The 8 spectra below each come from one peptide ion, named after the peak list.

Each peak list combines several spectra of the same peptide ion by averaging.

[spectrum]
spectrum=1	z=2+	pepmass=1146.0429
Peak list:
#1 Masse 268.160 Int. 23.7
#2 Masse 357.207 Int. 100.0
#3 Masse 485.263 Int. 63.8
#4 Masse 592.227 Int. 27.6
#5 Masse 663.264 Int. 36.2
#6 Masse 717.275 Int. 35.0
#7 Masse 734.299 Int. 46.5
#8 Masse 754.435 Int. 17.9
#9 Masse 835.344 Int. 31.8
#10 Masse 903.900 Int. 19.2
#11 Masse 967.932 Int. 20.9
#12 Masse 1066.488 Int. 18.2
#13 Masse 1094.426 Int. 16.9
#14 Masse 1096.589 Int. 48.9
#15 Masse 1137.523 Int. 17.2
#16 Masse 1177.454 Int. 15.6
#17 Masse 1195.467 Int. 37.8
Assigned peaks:
357.207 → y4
485.263 → y5 +Q
754.435 → y8 +GLV
1096.589 → y12
592.227 → b5
663.264 → b6 +A
734.299 → b7 +A
835.344 → b8 +T
1094.426 → b11 +GDS
1195.467 → b12 +T
717.275 → b7-NH3
1177.454 → b12-H2O
1137.523 → prec-NH3^2+
268.160 → PVA internal
Best candidate: YDQNAAATGDSTPSGTGLVQPVAA [0.90]
Matched intensity: 90%

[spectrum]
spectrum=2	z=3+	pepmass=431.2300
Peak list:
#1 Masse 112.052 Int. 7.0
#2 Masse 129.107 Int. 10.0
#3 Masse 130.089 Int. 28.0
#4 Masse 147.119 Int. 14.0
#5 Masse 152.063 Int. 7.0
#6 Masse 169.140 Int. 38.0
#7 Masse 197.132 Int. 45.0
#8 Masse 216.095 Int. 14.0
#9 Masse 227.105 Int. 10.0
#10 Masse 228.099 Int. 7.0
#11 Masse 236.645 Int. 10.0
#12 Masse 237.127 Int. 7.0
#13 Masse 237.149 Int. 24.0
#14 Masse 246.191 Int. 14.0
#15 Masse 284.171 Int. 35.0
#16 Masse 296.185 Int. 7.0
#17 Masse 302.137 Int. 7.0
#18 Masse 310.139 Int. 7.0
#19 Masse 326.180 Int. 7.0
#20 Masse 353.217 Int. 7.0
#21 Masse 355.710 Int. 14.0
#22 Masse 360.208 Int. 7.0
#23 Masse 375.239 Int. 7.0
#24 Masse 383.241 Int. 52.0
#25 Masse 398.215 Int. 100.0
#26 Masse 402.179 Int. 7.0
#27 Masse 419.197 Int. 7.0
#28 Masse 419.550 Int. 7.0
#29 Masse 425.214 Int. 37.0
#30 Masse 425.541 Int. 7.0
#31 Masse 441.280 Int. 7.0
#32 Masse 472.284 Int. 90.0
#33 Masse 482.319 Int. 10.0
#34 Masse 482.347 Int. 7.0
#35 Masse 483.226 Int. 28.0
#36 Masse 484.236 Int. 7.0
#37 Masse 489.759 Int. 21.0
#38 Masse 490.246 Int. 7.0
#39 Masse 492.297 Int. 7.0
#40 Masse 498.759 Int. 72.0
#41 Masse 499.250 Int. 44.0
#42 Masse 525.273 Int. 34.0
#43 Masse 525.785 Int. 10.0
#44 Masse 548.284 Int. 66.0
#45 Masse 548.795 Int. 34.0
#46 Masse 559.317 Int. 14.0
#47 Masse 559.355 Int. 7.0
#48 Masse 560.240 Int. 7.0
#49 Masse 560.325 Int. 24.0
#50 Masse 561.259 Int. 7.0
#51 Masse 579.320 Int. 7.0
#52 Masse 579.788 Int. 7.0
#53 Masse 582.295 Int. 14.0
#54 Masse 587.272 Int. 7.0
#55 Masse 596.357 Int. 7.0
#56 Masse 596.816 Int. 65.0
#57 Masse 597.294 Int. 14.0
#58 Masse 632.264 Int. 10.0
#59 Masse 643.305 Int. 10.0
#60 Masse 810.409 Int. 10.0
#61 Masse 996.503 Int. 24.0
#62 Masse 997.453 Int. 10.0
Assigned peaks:
147.119 → y1 +K
284.171 → y2 +H
383.241 → y3 +V
482.319 → y4 +V
596.357 → y5 +N
355.710 → y6^2+ +N
996.503 → y10
498.759 → y10^2+
548.284 → y11^2+ +V
596.816 → y12^2+ +P
398.215 → y12^3+
197.132 → b2 +VP
296.185 → b3 +V
353.217 → b4 +G
582.295 → b7 +GGD
810.409 → b9 +NN
130.089 → y1-NH3
579.320 → y5-NH3
489.759 → y10-H2O^2+
490.246 → y10-NH3^2+
169.140 → a2
425.214 → prec-H2O^3+
425.541 → prec-NH3^3+
483.226 → PVGGGD internal
484.236 → PVGGGD internal M+1
548.795 → y11^2+ M+1
Best candidate: VPVGGGDNNVVHK [0.99]
Matched intensity: 61%

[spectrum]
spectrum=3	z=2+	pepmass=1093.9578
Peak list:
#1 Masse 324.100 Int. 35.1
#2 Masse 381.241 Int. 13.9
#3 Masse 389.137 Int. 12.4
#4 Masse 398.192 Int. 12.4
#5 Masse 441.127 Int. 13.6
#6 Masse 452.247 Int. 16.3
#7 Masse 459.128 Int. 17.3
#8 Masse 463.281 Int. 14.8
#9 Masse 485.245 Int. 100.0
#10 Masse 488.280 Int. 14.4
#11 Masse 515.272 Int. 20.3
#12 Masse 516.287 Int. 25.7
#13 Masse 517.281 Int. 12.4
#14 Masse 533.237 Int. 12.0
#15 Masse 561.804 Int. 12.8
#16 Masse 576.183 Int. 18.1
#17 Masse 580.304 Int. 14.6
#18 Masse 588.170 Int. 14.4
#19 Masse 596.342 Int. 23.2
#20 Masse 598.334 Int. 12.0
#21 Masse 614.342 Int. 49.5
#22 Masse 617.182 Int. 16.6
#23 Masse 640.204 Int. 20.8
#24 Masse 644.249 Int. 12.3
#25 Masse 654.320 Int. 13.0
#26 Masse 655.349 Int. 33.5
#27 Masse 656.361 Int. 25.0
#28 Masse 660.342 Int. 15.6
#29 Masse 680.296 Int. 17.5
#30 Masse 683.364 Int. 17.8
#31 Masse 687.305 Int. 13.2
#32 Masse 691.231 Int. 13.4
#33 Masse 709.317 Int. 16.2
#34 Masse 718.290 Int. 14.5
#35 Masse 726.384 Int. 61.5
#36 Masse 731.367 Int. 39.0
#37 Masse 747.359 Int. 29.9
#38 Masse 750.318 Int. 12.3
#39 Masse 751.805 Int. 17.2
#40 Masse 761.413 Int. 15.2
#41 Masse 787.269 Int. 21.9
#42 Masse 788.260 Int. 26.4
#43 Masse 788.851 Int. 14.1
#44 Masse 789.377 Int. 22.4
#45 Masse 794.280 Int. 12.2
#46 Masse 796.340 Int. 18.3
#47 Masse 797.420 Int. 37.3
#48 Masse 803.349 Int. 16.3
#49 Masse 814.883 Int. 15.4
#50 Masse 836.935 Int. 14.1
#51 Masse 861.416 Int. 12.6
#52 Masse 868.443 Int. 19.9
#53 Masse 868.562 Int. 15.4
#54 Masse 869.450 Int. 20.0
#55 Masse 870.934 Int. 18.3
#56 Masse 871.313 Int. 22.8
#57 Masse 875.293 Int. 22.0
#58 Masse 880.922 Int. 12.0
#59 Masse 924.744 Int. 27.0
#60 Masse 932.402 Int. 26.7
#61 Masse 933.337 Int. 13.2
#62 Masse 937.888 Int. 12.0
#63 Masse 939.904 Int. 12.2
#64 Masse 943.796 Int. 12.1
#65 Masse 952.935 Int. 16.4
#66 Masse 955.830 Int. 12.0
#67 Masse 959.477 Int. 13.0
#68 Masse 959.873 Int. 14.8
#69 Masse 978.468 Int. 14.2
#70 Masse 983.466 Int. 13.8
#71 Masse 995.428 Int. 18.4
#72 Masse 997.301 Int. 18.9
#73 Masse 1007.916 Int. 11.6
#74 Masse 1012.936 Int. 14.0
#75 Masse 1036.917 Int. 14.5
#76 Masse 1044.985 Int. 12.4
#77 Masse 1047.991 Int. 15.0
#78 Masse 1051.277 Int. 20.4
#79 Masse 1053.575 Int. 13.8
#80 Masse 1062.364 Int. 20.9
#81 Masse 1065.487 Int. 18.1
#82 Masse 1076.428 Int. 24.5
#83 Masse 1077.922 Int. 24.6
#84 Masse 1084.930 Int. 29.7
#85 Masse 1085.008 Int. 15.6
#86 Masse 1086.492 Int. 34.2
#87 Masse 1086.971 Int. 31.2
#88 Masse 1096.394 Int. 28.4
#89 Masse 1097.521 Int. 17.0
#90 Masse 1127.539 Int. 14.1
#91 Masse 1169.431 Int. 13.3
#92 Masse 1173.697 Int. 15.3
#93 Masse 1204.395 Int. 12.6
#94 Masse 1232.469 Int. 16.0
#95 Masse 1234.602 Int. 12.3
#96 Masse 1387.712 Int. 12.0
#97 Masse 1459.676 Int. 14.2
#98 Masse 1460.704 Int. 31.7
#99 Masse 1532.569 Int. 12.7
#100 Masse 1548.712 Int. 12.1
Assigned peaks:
485.245 → y3 +YFR
598.334 → y4 +L
655.349 → y5 +G
726.384 → y6 +A
797.420 → y7 +A
868.443 → y8 +A
983.466 → y9 +D
1127.539 → y11 +GS
932.402 → y19^2+
324.100 → b2 +YC[Carbamidomethyl]
640.204 → b6
787.269 → b7 +F
1204.395 → b12
1532.569 → b16
1084.930 → prec-H2O^2+
656.361 → y5 M+1
869.450 → y8 M+1
Best candidate: YC[Carbamidomethyl]DGGSFTGDGSDAAAGLYFR [0.99]
Matched intensity: 25%

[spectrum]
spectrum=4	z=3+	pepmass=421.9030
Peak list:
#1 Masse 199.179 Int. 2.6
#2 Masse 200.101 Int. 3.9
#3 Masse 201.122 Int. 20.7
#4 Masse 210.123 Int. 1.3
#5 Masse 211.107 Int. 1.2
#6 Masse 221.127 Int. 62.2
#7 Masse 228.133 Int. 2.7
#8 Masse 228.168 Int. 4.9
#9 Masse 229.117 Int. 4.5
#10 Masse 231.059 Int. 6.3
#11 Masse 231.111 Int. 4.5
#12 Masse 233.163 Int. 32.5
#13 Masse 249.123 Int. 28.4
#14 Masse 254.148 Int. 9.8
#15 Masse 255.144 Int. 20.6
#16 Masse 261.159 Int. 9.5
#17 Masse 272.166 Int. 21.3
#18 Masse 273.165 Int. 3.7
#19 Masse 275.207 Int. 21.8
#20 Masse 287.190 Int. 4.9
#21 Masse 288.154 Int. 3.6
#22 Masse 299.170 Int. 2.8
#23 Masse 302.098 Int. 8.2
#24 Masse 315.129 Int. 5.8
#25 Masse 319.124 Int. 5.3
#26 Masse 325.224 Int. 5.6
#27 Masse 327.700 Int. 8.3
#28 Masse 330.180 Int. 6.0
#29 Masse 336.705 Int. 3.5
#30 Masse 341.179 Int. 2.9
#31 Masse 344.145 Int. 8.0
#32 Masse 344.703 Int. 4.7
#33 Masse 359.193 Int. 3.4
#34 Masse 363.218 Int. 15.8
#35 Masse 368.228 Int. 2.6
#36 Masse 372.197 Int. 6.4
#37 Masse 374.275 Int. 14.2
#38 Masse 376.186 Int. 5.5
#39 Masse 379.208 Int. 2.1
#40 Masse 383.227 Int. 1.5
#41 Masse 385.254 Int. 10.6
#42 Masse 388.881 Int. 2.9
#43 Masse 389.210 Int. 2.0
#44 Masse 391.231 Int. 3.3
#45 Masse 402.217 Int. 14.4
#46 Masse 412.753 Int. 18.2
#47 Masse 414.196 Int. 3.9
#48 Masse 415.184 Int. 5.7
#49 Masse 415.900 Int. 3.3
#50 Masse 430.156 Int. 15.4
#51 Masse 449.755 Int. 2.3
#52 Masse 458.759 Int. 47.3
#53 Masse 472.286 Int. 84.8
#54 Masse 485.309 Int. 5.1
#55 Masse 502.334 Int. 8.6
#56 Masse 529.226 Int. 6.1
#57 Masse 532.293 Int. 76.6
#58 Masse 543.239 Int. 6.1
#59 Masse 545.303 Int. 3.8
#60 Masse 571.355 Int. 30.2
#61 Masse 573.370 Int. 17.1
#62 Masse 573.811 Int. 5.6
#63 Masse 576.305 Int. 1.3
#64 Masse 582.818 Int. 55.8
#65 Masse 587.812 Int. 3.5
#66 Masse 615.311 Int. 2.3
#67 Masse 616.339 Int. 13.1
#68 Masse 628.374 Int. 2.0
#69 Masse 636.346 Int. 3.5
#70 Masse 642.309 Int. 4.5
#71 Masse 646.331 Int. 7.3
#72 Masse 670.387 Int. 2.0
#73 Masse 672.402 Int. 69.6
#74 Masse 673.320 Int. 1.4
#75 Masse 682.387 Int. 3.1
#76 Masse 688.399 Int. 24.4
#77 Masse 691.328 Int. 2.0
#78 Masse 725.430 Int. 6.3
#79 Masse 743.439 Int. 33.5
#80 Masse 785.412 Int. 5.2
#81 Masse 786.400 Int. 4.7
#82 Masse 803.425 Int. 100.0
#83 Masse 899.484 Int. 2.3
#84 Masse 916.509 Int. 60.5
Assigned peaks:
275.207 → y2 +KK
374.275 → y3 +V
502.334 → y4 +Q
573.370 → y5 +A
287.190 → y5^2+
688.399 → y6 +D
344.703 → y6^2+
803.425 → y7 +D
402.217 → y7^2+
916.509 → y8 +L
458.759 → y8^2+
532.293 → y9^2+ +F
582.818 → y10^2+ +T
388.881 → y10^3+
201.122 → b2 +VT
576.305 → b5 +FLD
691.328 → b6 +D
485.309 → y4-NH3
670.387 → y6-H2O
785.412 → y7-H2O
786.400 → y7-NH3
899.484 → y8-NH3
449.755 → y8-H2O^2+
573.811 → y10-H2O^2+
330.180 → b3-H2O
673.320 → b6-H2O
415.900 → prec-H2O^3+
200.101 → AQ internal
221.127 → TF-CO internal
228.133 → QV internal
228.168 → VK internal
229.117 → LD internal
231.059 → DD internal
231.111 → TF-H2O internal
233.163 → FL-CO internal
249.123 → TF internal
261.159 → FL internal
299.170 → AQV internal
302.098 → DDA internal
315.129 → DAQ internal
344.145 → LDD internal
376.186 → FLD internal
414.196 → DAQV internal
415.184 → LDDA internal
430.156 → DDAQ internal
389.210 → y10^3+ M+1
Best candidate: VTFLDDAQVKK [0.99]
Matched intensity: 63%

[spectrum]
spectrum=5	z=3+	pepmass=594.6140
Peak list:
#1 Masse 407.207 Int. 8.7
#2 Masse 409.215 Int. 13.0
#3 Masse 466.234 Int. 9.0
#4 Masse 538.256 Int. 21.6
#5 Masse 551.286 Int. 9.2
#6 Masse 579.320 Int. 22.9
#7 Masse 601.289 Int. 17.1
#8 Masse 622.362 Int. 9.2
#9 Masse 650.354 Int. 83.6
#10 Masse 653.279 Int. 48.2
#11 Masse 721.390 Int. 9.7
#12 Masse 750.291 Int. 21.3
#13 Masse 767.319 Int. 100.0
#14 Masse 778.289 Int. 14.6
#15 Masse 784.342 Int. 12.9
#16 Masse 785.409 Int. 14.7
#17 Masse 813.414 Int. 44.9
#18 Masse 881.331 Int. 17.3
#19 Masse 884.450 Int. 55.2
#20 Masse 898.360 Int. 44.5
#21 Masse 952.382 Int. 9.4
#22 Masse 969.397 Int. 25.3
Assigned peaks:
409.215 → y3 +FSR
538.256 → y4 +E
653.279 → y5 +D
767.319 → y6 +N
898.360 → y7 +M
969.397 → y8 +A
466.234 → b5
579.320 → b6 +L
650.354 → b7 +A
813.414 → b8 +Y
407.207 → b8^2+
884.450 → b9 +A
750.291 → y6-NH3
881.331 → y7-NH3
622.362 → a7
785.409 → a8
Best candidate: VAHSALAYAMNDEFSR [0.99]
Matched intensity: 88%

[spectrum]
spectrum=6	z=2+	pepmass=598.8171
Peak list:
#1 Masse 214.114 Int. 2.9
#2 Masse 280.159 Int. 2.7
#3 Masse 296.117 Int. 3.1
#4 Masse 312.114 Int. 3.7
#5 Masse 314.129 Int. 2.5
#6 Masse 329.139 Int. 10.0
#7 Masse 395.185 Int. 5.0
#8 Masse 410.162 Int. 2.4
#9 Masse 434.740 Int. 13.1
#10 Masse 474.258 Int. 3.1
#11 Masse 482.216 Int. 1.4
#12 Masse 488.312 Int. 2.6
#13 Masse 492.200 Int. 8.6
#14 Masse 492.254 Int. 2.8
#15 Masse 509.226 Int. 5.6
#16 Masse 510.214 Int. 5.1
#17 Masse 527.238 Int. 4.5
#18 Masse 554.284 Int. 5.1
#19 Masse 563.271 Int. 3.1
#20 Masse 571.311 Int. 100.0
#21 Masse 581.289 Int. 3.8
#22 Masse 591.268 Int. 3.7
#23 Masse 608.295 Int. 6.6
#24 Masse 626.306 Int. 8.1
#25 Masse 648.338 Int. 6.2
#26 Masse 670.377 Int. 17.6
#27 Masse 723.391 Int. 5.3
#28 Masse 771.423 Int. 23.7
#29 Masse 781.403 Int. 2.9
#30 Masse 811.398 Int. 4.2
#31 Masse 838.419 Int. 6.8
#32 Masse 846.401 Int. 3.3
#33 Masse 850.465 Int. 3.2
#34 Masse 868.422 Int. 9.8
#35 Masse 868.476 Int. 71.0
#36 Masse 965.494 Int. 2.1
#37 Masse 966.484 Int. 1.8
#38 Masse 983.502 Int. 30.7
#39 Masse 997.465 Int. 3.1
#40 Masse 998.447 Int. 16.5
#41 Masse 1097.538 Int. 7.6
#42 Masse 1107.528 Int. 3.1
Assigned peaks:
474.258 → y4
571.311 → y5 +P
670.377 → y6 +V
771.423 → y7 +T
868.476 → y8 +P
434.740 → y8^2+
983.502 → y9 +D
492.254 → y9^2+
1097.538 → y10 +N
214.114 → b2 +VN
329.139 → b3 +D
527.238 → b5 +PT
626.306 → b6 +V
554.284 → y5-NH3
850.465 → y8-H2O
965.494 → y9-H2O
966.484 → y9-NH3
312.114 → b3-NH3
509.226 → b5-H2O
510.214 → b5-NH3
608.295 → b6-H2O
296.117 → DPT-H2O internal
314.129 → DPT internal
Best candidate: VNDPTVPLADR [0.99]
Matched intensity: 78%

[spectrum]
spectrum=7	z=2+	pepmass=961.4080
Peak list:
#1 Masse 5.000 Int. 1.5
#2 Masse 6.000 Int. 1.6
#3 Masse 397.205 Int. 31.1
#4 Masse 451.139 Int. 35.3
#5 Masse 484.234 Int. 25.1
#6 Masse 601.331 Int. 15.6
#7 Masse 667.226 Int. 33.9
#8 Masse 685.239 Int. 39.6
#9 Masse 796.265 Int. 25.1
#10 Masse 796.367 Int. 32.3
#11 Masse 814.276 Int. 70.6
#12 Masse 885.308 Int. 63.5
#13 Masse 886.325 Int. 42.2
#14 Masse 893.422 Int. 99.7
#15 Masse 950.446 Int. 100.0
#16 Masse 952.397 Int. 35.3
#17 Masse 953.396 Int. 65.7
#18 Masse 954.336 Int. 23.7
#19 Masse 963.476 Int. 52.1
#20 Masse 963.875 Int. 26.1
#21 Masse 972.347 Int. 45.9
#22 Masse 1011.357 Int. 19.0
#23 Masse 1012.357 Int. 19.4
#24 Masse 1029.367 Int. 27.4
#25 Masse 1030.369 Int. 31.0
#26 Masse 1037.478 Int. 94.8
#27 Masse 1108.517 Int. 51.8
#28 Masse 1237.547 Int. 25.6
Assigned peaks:
397.205 → y3 +YSK
484.234 → y4 +S
796.367 → y8
893.422 → y9 +P
950.446 → y10 +G
1037.478 → y11 +S
1108.517 → y12 +A
1237.547 → y13 +E
451.139 → b4
685.239 → b6 +SF
814.276 → b7 +E
885.308 → b8 +A
972.347 → b9 +S
1029.367 → b10 +G
667.226 → b6-H2O
796.265 → b7-H2O
954.336 → b9-H2O
1011.357 → b10-H2O
952.397 → prec-H2O^2+
886.325 → b8 M+1
1012.357 → b10-H2O M+1
1030.369 → b10 M+1
Best candidate: YGDDSFEASGPPSGASYSK [0.99]
Matched intensity: 86%

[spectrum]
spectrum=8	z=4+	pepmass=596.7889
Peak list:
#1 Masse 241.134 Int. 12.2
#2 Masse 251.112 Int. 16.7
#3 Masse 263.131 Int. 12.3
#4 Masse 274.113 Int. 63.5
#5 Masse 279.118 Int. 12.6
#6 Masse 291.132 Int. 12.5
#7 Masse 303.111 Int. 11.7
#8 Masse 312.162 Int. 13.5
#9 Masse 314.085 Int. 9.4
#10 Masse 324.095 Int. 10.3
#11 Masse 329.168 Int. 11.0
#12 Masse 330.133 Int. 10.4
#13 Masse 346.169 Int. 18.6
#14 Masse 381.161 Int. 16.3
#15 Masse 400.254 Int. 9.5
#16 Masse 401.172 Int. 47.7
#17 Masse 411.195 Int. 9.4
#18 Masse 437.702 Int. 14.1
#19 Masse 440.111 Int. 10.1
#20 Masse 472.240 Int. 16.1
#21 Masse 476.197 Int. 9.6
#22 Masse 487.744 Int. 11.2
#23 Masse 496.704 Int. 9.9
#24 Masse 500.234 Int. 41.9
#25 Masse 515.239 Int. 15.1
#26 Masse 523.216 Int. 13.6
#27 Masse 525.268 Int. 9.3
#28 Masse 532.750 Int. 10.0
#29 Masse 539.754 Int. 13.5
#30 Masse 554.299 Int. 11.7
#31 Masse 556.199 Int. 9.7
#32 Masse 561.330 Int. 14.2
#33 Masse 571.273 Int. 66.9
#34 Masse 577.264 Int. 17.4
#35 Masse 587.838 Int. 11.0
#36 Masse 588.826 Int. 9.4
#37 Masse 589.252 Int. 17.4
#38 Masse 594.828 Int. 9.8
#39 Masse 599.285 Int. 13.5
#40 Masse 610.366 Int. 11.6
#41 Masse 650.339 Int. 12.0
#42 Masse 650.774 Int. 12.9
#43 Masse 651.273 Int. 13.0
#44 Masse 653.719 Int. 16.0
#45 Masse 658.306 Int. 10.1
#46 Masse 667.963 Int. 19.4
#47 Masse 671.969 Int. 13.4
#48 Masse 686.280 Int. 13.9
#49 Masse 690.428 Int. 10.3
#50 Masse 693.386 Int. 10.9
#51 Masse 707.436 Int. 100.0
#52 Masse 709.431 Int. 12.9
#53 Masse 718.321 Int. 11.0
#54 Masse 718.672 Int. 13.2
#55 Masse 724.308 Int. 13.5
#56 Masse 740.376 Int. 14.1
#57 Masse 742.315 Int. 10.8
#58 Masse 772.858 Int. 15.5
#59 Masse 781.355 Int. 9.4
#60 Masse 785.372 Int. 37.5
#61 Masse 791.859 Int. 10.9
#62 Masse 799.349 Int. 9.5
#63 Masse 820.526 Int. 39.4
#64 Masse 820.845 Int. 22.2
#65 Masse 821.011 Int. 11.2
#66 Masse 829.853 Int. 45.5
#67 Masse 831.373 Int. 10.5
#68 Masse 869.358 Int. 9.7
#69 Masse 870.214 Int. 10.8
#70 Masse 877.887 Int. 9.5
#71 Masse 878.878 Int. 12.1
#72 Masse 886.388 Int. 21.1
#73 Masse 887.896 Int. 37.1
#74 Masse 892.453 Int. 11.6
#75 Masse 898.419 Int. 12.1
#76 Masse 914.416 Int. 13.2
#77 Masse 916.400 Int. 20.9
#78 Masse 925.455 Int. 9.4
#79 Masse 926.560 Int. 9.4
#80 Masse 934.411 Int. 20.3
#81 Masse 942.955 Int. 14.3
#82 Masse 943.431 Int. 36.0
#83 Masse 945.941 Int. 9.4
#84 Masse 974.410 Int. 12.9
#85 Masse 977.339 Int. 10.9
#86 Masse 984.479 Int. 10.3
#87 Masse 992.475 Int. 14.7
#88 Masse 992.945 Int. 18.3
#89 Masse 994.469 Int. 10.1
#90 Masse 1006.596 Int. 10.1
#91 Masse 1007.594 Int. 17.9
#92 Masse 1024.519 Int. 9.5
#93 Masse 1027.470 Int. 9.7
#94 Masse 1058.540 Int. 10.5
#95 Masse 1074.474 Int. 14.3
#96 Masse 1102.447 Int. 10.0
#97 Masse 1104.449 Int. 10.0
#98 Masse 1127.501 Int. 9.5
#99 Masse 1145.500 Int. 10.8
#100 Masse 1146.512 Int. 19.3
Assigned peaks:
571.273 → y5
785.372 → y7 +DV
1074.474 → y10 +SMA
1145.500 → y11 +A
515.239 → y14^3+ +NFH
829.853 → y15^2+ +D
886.388 → y16^2+ +L
992.475 → y18^2+ +VL
401.172 → b3 +VDW
500.234 → b4 +V
942.955 → b17^2+
1127.501 → y11-H2O
820.845 → y15-H2O^2+
877.887 → y16-NH3^2+
791.859 → b14-NH3^2+
898.419 → b16-H2O^2+
934.411 → b17-NH3^2+
Best candidate: VDWVLLDNFHASMADVASEHK [0.95]
Matched intensity: 25%

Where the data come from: Sample origin: Zea mays. Fragmentation by CID.